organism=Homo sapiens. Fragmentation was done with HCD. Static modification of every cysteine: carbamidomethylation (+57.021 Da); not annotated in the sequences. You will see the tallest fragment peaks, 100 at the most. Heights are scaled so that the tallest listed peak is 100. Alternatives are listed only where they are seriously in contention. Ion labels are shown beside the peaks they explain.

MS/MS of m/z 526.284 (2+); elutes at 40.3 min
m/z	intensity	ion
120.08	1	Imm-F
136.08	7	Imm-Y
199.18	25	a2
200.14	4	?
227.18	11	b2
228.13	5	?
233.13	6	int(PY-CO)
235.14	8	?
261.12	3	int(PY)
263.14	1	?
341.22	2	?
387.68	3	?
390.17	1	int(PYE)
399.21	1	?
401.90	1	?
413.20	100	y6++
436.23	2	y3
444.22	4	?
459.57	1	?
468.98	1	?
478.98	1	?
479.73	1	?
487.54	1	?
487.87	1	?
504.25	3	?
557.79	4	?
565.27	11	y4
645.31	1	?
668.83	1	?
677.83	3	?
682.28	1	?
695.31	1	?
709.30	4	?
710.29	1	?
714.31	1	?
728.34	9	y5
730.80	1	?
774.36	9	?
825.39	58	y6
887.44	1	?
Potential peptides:
- IIPYEFNR, 0.95
Molecular formula: C50H74N12O13
Bond coverage: 4 of 7
Taxon: Homo sapiens
Measured neutral mass: 1050.553 Da
Residues whose order the peaks leave open: F6-R8